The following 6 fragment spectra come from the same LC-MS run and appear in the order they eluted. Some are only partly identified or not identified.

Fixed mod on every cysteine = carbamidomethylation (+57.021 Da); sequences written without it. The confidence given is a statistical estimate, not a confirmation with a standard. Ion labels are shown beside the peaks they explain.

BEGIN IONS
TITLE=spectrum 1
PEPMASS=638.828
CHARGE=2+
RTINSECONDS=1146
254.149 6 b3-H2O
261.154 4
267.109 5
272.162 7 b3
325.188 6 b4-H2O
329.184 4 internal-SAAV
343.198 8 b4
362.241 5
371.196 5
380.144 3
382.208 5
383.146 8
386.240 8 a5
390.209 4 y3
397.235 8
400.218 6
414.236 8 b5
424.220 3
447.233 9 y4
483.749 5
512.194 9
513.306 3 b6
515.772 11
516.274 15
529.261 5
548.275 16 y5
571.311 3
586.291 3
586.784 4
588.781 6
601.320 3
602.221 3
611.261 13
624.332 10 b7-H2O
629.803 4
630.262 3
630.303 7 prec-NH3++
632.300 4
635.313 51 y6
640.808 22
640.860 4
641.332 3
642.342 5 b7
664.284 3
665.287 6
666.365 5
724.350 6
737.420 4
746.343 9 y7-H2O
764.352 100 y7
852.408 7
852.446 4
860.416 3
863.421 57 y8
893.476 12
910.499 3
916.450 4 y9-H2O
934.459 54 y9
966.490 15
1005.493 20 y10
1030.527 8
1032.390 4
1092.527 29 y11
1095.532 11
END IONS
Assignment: ALSAAVESTGQSR
Match confidence: almost certain, 99%
Competing matches: none in contention
Explained intensity: 62%; Observed mass: 1275.641 Da; Order taken from the database: A1-L2, Q11-R13

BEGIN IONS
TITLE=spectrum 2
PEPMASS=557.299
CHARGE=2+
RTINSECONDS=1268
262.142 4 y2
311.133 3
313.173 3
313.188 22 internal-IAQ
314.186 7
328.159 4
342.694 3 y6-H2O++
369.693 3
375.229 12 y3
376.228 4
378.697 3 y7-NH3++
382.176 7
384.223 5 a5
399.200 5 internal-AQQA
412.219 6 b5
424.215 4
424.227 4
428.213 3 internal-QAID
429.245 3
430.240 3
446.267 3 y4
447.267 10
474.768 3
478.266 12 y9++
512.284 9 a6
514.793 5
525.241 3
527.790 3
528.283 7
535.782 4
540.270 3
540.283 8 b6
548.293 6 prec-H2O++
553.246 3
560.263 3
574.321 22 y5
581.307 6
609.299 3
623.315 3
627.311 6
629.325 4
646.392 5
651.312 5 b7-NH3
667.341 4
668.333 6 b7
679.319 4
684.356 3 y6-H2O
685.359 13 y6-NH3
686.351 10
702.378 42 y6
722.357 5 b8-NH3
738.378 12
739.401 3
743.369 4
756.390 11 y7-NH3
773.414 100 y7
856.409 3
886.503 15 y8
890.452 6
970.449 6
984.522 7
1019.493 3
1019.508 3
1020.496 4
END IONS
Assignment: SAS[Dehydrated]IAQQAIDK
Match confidence: more likely than not, 75%
Competing matches: S[Dehydrated]ASIAQQAIDK, less likely, 15%
Observed mass: 1112.583 Da

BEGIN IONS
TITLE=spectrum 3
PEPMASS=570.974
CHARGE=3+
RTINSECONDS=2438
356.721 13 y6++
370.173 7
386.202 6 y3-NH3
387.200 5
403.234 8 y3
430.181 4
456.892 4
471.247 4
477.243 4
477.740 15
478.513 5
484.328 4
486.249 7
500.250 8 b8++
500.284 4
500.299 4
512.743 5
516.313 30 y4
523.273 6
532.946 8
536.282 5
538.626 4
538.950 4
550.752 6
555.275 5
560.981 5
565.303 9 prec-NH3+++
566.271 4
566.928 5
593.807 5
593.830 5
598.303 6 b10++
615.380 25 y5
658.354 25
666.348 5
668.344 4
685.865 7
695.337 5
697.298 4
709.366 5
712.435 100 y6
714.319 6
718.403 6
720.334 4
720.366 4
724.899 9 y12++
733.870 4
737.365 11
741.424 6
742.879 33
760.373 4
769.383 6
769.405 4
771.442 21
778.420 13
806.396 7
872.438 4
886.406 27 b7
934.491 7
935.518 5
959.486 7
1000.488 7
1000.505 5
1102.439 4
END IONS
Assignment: YVHKN[Deamidated]DQLPVLLDR
Match confidence: about even, 55%
Competing matches: YVHKNDQ[Deamidated]LPVLLDR, less likely, 25%
Observed mass: 1709.900 Da

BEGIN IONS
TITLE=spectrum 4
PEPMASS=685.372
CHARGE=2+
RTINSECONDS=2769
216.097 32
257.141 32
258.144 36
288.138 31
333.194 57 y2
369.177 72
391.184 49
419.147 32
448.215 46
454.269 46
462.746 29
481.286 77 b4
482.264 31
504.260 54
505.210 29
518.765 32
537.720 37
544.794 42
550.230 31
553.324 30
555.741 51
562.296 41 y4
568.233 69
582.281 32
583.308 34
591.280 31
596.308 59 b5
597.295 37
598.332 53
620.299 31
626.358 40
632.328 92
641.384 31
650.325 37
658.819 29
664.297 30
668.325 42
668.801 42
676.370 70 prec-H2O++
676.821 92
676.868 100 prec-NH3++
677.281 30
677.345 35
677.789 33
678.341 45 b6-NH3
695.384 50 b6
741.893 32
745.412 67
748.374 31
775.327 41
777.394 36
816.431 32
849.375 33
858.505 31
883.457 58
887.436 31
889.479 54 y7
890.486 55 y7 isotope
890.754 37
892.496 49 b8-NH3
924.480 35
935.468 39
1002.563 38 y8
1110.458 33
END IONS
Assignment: QKE[Dehydrated]IDVITQWK
Match confidence: about even, 40%
Competing matches: QKE[Dehydrated]IDVLTQWK, about even, 40%
Observed mass: 1368.729 Da

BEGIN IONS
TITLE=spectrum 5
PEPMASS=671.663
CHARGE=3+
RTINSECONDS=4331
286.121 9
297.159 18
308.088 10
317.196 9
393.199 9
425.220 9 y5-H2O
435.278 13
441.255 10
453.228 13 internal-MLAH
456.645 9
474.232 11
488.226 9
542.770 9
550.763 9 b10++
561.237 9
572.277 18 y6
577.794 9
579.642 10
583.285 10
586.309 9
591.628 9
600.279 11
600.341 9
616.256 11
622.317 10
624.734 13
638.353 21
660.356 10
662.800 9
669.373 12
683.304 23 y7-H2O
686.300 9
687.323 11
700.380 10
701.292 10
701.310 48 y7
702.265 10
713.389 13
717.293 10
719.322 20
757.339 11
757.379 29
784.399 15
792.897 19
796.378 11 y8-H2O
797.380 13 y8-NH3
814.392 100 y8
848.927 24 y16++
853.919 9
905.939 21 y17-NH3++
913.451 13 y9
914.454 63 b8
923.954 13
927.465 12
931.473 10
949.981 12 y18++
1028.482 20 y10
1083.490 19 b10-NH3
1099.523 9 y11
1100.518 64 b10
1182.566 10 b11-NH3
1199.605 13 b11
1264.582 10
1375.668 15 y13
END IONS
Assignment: NAMLAHLYADVIEEE[Dehydrated]GAGK
Match confidence: about even, 50%
Competing matches: NAMLAHLYADVIEE[Dehydrated]EGAGK, less likely, 25%; NAMLAHLYADVIE[Dehydrated]EEGAGK, less likely, 5%
Observed mass: 2011.967 Da

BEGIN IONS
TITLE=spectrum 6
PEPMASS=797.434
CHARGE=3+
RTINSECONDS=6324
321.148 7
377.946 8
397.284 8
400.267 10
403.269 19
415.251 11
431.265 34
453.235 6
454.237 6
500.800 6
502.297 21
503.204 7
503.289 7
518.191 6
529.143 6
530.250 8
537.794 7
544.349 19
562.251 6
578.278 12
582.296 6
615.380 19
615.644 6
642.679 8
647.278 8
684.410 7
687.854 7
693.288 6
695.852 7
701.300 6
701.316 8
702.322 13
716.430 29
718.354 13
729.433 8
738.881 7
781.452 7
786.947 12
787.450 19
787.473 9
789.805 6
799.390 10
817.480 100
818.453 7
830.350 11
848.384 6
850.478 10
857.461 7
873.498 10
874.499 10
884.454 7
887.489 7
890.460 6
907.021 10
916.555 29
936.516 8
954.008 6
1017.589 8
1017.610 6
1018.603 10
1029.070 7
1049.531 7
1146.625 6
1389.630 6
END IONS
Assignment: none found
Observed mass: 2389.280 Da

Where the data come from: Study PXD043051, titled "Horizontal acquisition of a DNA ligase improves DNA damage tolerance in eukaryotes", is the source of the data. Biological source: Adineta vaga. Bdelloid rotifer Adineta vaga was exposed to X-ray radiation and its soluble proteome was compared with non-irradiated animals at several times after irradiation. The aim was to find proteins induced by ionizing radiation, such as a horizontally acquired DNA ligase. Recorded for this sample: material: whole animal soluble protein extract. Proteolysis was carried out with trypsin. Mass spectrometer used: timsTOF Pro.